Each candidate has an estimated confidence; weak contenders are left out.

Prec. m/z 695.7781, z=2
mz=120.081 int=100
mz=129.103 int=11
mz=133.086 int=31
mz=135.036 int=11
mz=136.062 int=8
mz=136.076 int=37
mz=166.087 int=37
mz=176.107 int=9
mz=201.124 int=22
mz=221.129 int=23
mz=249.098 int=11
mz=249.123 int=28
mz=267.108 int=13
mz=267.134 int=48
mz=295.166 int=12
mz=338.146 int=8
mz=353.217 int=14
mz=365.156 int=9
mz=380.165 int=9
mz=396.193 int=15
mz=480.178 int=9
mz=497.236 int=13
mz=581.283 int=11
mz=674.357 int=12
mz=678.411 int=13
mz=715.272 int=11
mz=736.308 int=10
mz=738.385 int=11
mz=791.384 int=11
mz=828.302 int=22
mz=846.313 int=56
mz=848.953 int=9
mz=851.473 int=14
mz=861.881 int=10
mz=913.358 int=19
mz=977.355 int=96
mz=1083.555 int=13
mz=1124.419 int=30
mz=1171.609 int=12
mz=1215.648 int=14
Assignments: 166.087 [y1 +F] | 267.134 [y2 +T] | 267.108 [b2 +EH] | 338.146 [b3 +A] | 715.272 [b6 +M[Oxidation]ET] | 846.313 [b7 +M] | 977.355 [b8 +M] | 1124.419 [b9 +F] | 249.123 [y2-H2O] | 396.193 [y3-H2O] | 249.098 [b2-H2O] | 828.302 [b7-H2O] | 913.358 [b8-CH4SO] | 480.178 [b8-H2O^2] | 380.165 [internal-MFT] | 120.081 [immonium F]
Sequences that fit: {"EHAM[Oxidation]ETMMFTF": "98%"}
Modifications: oxidation on M4
Formula: C60H87N13O19S3
Precursor mass error: +0.9 ppm
Intensity explained: 60%
Backbone bonds with an ion: 7 of 10
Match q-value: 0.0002
Source protein: Protein S100-A10 (S100A10, P60903)
Protein positions: 6-16
Taxon: Homo sapiens

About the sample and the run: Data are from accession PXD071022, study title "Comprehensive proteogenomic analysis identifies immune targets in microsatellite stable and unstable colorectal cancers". Sample source (organism): Homo sapiens. Sample details: material: primary tumor tissue (colon); clinical group: colorectal adenocarcinoma; extract: HLA class I peptides (W6/32 immunoprecipitation). Data were acquired on peptides that had not been treated with a protease. Source instrument: Orbitrap Ascend.